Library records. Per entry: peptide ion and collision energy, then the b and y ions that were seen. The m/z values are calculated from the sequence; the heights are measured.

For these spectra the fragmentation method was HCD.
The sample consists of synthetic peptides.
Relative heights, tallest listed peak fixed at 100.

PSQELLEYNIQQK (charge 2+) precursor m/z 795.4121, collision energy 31
147.113, 100 "y1";
185.092, 81 "b2";
275.171, 54 "y2";
313.151, 39 "b3";
397.214, 7 "y6^2+";
403.230, 30 "y3";
442.193, 56 "b4";
461.735, 2 "y7^2+";
516.314, 15 "y4";
555.277, 50 "b5";
639.340, 10 "y10^2+";
668.361, 2 "b6";
793.420, 36 "y6";
797.404, 22 "b7";
922.463, 43 "y7";
960.467, 3 "b8";
1035.547, 54 "y8";
1074.510, 4 "b9";
1148.631, 4 "y9";
1277.674, 22 "y10";
1492.764, 8 "y12"

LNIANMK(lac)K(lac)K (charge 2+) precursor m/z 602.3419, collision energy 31
147.113, 12 "y1";
228.134, 100 "b2";
341.218, 11 "b3";
347.229, 15 "y2";
396.718, 1 "y5^2+";
412.255, 2 "b4";
488.778, 2 "y7^2+";
547.345, 18 "y3";
678.385, 11 "y4";
792.428, 33 "y5";
857.455, 1 "b7";
863.466, 57 "y6";
976.550, 27 "y7";
1057.571, 1 "b8";
1090.593, 9 "y8"

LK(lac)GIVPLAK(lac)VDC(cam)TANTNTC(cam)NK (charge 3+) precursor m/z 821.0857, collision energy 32
147.113, 100 "y1";
261.156, 29 "y2";
314.207, 44 "b2";
340.721, 17 "b6^2+";
371.229, 56 "b3";
484.313, 60 "b4";
532.839, 10 "b9^2+";
582.374, 16 "b10^2+";
583.381, 76 "b5";
636.277, 2 "y5";
680.434, 5 "b6";
699.293, 2 "y12^2+";
793.518, 23 "b7";
805.945, 13 "b14^2+";
864.555, 52 "b8";
891.411, 2 "y15^2+";
1021.035, 3 "b18^2+";
1046.014, 10 "y18^2+";
1064.671, 28 "b9";
1158.072, 2 "b20^2+";
1163.740, 7 "b10";
1278.767, 3 "b11";
1298.510, 9 "y11";
1977.937, 2 "y17"

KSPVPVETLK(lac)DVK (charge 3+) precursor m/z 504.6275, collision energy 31
147.113, 62 "y1";
206.631, 3 "b4^2+";
246.181, 30 "y2";
255.158, 19 "b5^2+";
304.692, 1 "b6^2+";
313.187, 9 "b3";
337.708, 2 "y5^2+";
361.208, 22 "y3";
412.255, 100 "b4";
476.279, 1 "b9^2+";
502.287, 5 "y8^2+";
509.308, 26 "b5";
550.814, 7 "y9^2+";
561.324, 52 "y4";
576.337, 1 "b10^2+";
608.377, 20 "b6";
674.408, 25 "y5";
683.385, 5 "b12^2+";
737.419, 8 "b7";
775.456, 33 "y6";
838.467, 8 "b8";
904.499, 38 "y7";
951.551, 1 "b9";
1003.567, 5 "y8";
1100.620, 2 "y9";
1151.667, 4 "b10"